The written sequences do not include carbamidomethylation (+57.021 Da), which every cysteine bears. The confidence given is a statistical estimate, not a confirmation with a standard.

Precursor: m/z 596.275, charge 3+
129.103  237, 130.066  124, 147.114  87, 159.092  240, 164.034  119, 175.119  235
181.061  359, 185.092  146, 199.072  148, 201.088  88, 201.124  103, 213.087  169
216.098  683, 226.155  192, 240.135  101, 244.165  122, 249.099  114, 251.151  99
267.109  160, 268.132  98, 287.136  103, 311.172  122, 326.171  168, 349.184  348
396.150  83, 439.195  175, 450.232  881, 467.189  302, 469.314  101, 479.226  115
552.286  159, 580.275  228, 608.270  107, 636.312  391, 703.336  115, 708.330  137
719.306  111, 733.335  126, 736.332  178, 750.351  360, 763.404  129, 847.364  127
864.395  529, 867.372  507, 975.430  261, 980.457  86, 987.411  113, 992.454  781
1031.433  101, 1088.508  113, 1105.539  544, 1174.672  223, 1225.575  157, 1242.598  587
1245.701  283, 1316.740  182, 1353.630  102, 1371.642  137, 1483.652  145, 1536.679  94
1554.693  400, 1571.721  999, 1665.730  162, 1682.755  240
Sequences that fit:
1) SQAEEHLQNNWTSSR, 99%
Modified residues: none
Theoretical neutral mass: 1785.8030 Da
Intensity explained: 63%
Bonds covered: 12 of 14
From protein: Importin N-terminal domain-containing protein (SMACR_03526, A0A8S9A677)
Residues: 28-42
Precursor neutral mass: 1785.803 Da
Order not shown by the fragments: S1-Q2
Marked peaks: 1571.721 = y13, 450.232 = y4, 992.454 = y8, 216.098 = b2, 1242.598 = y10, 1105.539 = y9, 864.395 = y7, 1554.693 = y13-NH3, 636.312 = y5, 750.351 = y6, 349.184 = y3, 467.189 = int. AEEH, 975.430 = y8-NH3, 159.092 = immonium W, 1682.755 = y14-NH3, 175.119 = y1, 267.109 = int. EH, 1225.575 = y10-NH3, 199.072 = b2-NH3, 1483.652 = y12-NH3, 1371.642 = y11, 847.364 = y7-NH3, 249.099 = int. EH-H2O, 1088.508 = y9-NH3, 287.136 = b3, 1353.630 = y11-H2O, 251.151 = int. HL, 201.088 = int. AE, 396.150 = int. EEH

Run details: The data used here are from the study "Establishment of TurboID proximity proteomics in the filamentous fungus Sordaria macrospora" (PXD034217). The sample under study is from Sordaria macrospora. Conditions of this sample: material: mycelium; medium: Sordaria Westergaard's medium with 50 nM biotin and 40 mg/L arginine; time: 4 days growth; treatment: biotin boost 10 µM, 30 min; extract: biotin affinity purification (Strep-Tactin). Digest: trypsin. For these measurements the instrument was Q Exactive HF. These are deconvoluted peaks, so an ion of higher charge, the precursor included, can appear at its 1+ m/z.